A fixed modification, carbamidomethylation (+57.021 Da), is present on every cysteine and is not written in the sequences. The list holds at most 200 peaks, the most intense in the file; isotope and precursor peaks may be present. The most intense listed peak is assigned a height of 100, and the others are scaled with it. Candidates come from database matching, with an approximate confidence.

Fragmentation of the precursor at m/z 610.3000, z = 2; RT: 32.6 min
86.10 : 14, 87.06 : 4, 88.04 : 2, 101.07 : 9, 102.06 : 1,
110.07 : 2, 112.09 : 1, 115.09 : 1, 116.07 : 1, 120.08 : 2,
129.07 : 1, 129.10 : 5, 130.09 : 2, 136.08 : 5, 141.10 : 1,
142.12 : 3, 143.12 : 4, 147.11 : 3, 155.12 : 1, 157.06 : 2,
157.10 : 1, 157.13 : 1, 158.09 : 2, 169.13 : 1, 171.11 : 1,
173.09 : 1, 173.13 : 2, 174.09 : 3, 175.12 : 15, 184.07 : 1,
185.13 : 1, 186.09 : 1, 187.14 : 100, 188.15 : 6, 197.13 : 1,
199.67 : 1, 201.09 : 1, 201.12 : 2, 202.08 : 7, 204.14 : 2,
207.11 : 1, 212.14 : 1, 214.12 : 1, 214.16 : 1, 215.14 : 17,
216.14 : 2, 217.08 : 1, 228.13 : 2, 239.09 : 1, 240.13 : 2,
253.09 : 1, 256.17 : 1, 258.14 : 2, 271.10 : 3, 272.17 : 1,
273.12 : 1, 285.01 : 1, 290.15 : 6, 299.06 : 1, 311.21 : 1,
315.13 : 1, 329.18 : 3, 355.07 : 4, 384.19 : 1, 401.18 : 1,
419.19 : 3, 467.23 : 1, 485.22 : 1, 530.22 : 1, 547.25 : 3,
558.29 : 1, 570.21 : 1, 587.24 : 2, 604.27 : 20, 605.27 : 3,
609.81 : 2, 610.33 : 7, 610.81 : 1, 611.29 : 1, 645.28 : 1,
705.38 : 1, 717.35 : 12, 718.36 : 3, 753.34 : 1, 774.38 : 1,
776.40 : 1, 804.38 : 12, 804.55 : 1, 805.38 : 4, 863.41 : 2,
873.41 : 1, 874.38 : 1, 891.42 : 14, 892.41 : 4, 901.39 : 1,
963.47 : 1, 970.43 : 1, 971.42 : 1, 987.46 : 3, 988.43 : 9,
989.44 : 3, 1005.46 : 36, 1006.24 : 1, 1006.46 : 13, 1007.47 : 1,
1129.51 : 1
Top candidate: TINSSLGQEDR 0.99
Modified residues: none
Monoisotopic mass: 1218.5840 Da
Precursor mass error: +1.1 ppm
Observed mass: 1218.585 Da
Stretches of unproven order: T1-I2
Peaks accounted for:
- 86.10: immonium L/I
- 87.06: immonium N
- 88.04: immonium D
- 101.07: immonium Q
- 102.06: immonium E
- 112.09: immonium R-NH3
- 143.12: int. LG-CO
- 158.09: y1-NH3
- 171.11: int. LG
- 173.13: int. SL-CO
- 174.09: int. NS-CO
- 175.12: y1
- 184.07: int. NS-H2O
- 186.09: int. GQ
- 187.14: a2
- 188.15: a2 iso1
- 197.13: b2-H2O
- 201.12: int. SL
- 202.08: int. NS
- 215.14: b2
- 216.14: b2 iso1
- 228.13: int. IN
- 240.13: int. SLG-H2O
- 258.14: int. SLG
- 273.12: y2-NH3
- 290.15: y2
- 315.13: int. GQE
- 329.18: b3
- 401.18: y3-H2O
- 419.19: y3
- 530.22: y4-NH3
- 547.25: y4
- 587.24: y5-NH3
- 604.27: y5
- 605.27: y5 iso1
- 717.35: y6
- 718.36: y6 iso1
- 804.38: y7
- 805.38: y7 iso1
- 873.41: y8-H2O
- 874.38: y8-NH3
- 891.42: y8
- 892.41: y8 iso1
- 988.43: y9-NH3
- 989.44: y9-NH3 iso1
- 1005.46: y9
- 1006.46: y9 iso1
- 1007.47: y9 iso2

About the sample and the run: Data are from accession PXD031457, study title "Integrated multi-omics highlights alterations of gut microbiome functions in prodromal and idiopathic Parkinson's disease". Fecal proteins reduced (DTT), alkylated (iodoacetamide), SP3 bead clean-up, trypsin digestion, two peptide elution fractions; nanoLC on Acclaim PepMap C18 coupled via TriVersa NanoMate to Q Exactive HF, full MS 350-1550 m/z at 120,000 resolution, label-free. Sample details: organism: human gut metagenome; material: feces. The proteins underwent trypsin digestion. Instrument = Q Exactive HF.